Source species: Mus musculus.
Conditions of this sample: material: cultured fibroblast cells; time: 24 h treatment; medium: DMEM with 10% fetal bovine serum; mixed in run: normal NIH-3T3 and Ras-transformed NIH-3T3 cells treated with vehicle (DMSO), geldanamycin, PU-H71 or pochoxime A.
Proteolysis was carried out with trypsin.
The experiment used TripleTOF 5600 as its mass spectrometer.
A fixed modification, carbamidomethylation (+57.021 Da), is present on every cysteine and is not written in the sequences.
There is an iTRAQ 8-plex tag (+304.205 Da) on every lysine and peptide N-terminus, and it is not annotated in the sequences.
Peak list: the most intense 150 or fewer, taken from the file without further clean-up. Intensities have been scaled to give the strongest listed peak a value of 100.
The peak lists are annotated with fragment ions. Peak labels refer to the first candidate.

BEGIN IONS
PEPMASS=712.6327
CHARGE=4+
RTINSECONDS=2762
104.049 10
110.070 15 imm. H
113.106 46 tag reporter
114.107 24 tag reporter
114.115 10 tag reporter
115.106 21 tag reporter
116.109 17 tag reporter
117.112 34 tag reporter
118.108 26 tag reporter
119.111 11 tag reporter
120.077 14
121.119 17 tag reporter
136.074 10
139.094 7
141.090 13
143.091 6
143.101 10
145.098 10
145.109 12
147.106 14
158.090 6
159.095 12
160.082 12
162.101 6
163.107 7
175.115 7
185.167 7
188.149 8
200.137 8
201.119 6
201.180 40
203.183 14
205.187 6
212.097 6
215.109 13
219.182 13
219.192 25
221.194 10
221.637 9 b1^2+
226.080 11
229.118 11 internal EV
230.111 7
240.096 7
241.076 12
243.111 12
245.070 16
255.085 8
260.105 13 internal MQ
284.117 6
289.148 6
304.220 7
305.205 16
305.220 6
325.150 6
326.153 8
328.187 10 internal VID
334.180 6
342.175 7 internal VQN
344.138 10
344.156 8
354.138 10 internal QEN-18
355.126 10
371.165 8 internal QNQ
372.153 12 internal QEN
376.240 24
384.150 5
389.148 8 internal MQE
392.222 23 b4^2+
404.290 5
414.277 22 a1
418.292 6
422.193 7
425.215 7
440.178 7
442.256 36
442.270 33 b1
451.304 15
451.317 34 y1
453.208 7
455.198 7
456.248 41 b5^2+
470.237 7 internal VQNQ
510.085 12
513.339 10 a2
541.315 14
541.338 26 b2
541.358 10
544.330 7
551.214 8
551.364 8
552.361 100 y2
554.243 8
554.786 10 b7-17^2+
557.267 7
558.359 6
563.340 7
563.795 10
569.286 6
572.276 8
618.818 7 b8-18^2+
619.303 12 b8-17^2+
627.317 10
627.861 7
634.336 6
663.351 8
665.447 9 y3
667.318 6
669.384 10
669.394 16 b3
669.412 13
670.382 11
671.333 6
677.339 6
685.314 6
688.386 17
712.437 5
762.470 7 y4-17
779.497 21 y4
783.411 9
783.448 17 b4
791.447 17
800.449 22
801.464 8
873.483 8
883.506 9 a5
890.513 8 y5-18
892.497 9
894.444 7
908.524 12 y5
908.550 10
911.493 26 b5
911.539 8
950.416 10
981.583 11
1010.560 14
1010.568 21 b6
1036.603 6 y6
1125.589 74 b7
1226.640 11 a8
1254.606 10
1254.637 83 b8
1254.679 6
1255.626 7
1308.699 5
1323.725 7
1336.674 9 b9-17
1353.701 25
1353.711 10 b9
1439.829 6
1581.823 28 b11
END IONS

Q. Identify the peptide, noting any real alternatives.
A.
* HVQNQVDEVIDVMQENITK [near certain, 99%]

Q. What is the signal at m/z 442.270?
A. m/z 442.270 = b1; the first residue (H), charge 1+.

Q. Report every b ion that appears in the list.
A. b1, b2, b3, b4, b5, b6, b7, b8, b9 and b11.

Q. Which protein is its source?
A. Vesicle-associated membrane protein 4 (Vamp4, O70480), residues 55 to 73.